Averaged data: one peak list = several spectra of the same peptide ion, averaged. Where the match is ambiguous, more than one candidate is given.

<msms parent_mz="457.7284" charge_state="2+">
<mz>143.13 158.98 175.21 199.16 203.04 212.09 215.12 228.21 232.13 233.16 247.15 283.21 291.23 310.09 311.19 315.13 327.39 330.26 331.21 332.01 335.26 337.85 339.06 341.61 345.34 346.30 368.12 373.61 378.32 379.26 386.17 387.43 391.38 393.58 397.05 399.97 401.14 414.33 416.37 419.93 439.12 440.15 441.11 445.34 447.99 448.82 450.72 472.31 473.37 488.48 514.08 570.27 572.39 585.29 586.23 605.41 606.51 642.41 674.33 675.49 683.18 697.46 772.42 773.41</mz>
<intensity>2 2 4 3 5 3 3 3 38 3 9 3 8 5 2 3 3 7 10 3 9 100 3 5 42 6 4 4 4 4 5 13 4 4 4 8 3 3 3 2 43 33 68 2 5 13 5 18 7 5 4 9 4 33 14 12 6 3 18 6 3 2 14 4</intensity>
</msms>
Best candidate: AAS[+79.9663]FLIGR (confident, 99%)
Mods: phosphorylation on S3 | Theoretical neutral mass: 913.4423 Da | Bond coverage: 5 of 7
Fragment ions: 143.13 b2 | 175.21 y1 | 212.09 b3-H3PO4 | 215.12 y2-NH3 | 232.13 y2 | 310.09 b3 | 337.85 y6-H3PO4++ | 345.34 y3 | 439.12 b4-H2O | 448.82 parent-H2O++ | 472.31 b5-H3PO4 | 473.37 b5-H3PO4 13C | 570.27 b5 | 585.29 b6-H3PO4 | 586.23 b6-H3PO4 13C | 605.41 y5 | 606.51 y5 13C | 642.41 b7-H3PO4 | 674.33 y6-H3PO4 | 675.49 y6-H3PO4 13C | 772.42 y6 | 773.41 y6 13C

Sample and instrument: This sample is of Plasmodium falciparum origin. The experiment used CID for fragmentation. Fragment masses are of low resolution, good to about 0.5 m/z.